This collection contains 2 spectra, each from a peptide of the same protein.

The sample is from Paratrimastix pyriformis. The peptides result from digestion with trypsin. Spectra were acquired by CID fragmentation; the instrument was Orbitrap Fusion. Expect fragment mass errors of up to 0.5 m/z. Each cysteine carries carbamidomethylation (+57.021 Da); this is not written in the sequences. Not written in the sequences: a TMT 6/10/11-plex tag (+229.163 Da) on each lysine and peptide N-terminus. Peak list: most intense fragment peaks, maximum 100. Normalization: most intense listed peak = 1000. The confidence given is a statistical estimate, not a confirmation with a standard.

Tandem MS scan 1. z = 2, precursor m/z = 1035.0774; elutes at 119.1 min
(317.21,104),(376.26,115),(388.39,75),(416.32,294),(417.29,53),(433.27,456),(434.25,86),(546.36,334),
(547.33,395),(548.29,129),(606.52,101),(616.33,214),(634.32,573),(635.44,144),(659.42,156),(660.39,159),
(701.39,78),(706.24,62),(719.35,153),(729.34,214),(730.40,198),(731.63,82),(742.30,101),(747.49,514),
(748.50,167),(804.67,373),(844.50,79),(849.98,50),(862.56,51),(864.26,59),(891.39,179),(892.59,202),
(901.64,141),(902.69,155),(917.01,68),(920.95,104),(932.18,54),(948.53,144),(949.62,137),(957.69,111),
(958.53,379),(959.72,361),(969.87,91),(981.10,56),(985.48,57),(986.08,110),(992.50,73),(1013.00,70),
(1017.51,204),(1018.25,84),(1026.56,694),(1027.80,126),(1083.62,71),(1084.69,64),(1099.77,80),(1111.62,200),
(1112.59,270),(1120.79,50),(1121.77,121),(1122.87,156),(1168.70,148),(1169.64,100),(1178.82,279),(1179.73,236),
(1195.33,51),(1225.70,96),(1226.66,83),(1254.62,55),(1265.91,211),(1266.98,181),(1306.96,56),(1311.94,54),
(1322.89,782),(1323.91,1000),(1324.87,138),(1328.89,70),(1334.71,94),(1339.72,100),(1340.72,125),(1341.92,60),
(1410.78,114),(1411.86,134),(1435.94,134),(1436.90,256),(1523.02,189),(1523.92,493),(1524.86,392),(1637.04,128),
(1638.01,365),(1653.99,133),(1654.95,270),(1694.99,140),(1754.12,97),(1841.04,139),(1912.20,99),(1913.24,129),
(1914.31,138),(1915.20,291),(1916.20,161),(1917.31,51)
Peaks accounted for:
m/z 376.26: y1
m/z 433.27: y2
m/z 546.36: y3
m/z 659.42: y4
m/z 844.50: y6
m/z 901.64: y7
m/z 958.53: y8
m/z 1121.77: y9
m/z 1178.82: y10
m/z 1265.91: y11
m/z 1322.89: y12
m/z 1435.94: y13
m/z 1523.02: y14
m/z 1653.99: y15
m/z 317.21: b1
m/z 416.32: b2
m/z 547.33: b3
m/z 634.32: b4
m/z 747.49: b5
m/z 804.67: b6
m/z 891.39: b7
m/z 948.53: b8
m/z 1111.62: b9
m/z 1168.70: b10
m/z 1225.70: b11
m/z 1339.72: b12
m/z 1410.78: b13
m/z 1523.92: b14
m/z 1637.04: b15
m/z 616.33: b4-H2O
m/z 729.34: b5-H2O
m/z 388.39: a2
m/z 606.52: a4
m/z 719.35: a5
m/z 1083.62: a9
m/z 1026.56: p-H2O 2+
m/z 417.29: b2 isotope
m/z 434.25: y2 isotope
m/z 548.29: b3 isotope
m/z 635.44: b4 isotope
m/z 748.50: b5 isotope
m/z 1169.64: b10 isotope
m/z 1179.73: y10 isotope
m/z 1226.66: b11 isotope
m/z 1266.98: y11 isotope
m/z 1524.86: b14 isotope
Assignment: SVMSIGSGYGGNALLGK [99%]

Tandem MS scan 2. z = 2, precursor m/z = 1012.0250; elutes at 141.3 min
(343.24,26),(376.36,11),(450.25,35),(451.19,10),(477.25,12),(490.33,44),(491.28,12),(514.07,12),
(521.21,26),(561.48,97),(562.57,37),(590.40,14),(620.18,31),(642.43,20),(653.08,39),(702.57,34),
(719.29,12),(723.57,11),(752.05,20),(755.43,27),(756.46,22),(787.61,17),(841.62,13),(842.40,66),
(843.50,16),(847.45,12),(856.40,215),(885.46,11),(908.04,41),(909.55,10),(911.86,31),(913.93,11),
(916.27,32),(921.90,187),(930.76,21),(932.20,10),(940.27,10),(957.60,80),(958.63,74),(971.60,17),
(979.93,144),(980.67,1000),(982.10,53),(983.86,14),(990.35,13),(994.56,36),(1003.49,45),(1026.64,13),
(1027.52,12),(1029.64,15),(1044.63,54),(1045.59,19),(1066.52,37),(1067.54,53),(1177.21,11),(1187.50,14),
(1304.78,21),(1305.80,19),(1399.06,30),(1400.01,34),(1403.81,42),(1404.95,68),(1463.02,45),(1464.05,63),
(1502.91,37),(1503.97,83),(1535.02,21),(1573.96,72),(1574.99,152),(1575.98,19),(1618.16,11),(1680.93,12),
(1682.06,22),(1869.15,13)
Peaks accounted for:
m/z 450.25: y3
m/z 521.21: y4
m/z 620.18: y5
m/z 490.33: y8 2+
m/z 1066.52: y9
m/z 343.24: b1
m/z 755.43: b5
m/z 957.60: b7
m/z 1044.63: b8
m/z 1304.78: b10
m/z 1403.81: b11
m/z 1502.91: b12
m/z 1573.96: b13
m/z 856.40: b14 2+
m/z 921.90: b15 2+
m/z 1026.64: b8-H2O
m/z 451.19: y3 isotope
m/z 1045.59: b8 isotope
m/z 1305.80: b10 isotope
Assignment: LGIEISDSPYVVAHMY [99%]

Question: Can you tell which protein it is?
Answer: phosphoenolpyruvate carboxykinase (GTP) (PAPYR_1883, A0ABQ8UUK3).

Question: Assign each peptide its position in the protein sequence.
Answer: LGIEISDSPYVVAHMY (196-211), SVMSIGSGYGGNALLGK (279-295).

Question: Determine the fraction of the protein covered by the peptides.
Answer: They cover 33 of 732 residues (5%).